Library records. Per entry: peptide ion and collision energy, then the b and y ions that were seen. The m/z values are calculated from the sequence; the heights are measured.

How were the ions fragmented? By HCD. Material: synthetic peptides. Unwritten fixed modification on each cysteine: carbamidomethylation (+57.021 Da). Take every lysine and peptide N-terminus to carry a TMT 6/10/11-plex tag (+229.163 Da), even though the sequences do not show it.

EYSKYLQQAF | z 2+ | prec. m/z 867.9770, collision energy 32
166.086 4 y1
237.123 2 y2
359.213 13 b1
365.182 2 y3
522.276 6 b2
565.318 23 b5^2+
609.308 3 b3
621.860 34 b6^2+
685.890 71 b7^2+
749.919 100 b8^2+
785.438 61 b9^2+
966.566 7 b4
1126.646 3 y7
1129.629 10 b5
1213.678 10 y8
1242.714 12 b6
1370.772 10 b7
1376.741 8 y9

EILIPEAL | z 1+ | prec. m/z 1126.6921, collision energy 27
359.213 6 b1
429.234 7 y4
472.297 13 b2
542.318 1 y5
585.381 48 b3
698.465 100 b4
768.487 1 y7
924.560 2 b6
995.597 2 b7

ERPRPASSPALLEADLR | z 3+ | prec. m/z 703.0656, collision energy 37
175.119 25 y1
288.203 100 y2
359.213 4 b1
384.738 3 b4^2+
403.230 1 y3
468.782 1 b6^2+
474.267 3 y4
515.314 3 b2
555.815 1 b8^2+
603.310 3 y5
604.341 1 b9^2+
639.859 6 b10^2+
670.364 3 y13^2+
696.401 12 b11^2+
716.394 5 y6
752.943 6 b12^2+
796.941 4 y15^2+
817.465 11 b13^2+
829.478 3 y7
852.983 3 b14^2+
874.992 6 y16^2+
900.515 2 y8
910.497 47 b15^2+
997.568 6 y9
1084.600 2 y10
1171.632 2 y11
1339.722 3 y13

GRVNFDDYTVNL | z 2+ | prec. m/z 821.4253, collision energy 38
132.102 2 y1
246.145 10 y2
443.293 2 b2
459.753 33 b6^2+
517.267 100 b7^2+
598.799 23 b8^2+
649.322 32 b9^2+
656.404 2 b4
698.857 9 b10^2+
755.878 9 b11^2+
918.500 7 b6
1033.526 16 b7
1196.590 3 b8
1297.637 4 b9
1396.706 1 b10

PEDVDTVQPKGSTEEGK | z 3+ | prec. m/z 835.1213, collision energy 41
376.276 13 y1
433.297 47 y2
456.266 29 b2
562.340 25 y3
571.292 100 b3
670.361 22 b4
691.382 15 y4
695.901 57 y9^2+
759.930 10 y10^2+
785.388 75 b5
792.430 11 y5
859.988 12 y12^2+
886.436 48 b6
936.484 33 y7
985.504 29 b7
1113.562 23 b8
1390.794 15 y9

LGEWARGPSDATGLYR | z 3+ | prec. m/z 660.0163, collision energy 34
175.119 38 y1
471.772 25 b6^2+
529.318 25 b3
649.838 100 b10^2+
680.373 50 y6
715.398 12 b4
725.365 25 y13^2+
764.391 25 b13^2+
818.397 12 y15^2+
820.933 25 b14^2+
902.465 12 b15^2+
1036.506 12 y10

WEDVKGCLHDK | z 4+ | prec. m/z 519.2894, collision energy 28
314.684 55 y3^2+
371.226 8 y4^2+
376.276 30 y1
472.280 92 y8^3+
479.753 4 y6^2+
491.303 100 y2
510.622 6 y9^3+
528.618 61 b9^3+
545.292 5 b2
553.636 5 y10^3+
558.826 23 b5^2+
566.961 36 b10^3+
587.337 17 b6^2+
628.362 33 y3
660.319 39 b3
667.352 43 b7^2+
723.894 64 b8^2+
741.446 2 y4

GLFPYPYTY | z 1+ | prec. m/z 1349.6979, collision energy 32
283.129 4 y2
287.192 9 b1
400.276 45 b2
446.192 2 y3
543.245 22 y4
547.344 100 b3
644.397 14 b4
706.308 4 y5
803.361 8 y6
807.460 48 b5
904.513 1 b6
950.429 4 y7
1067.576 7 b7
1168.624 4 b8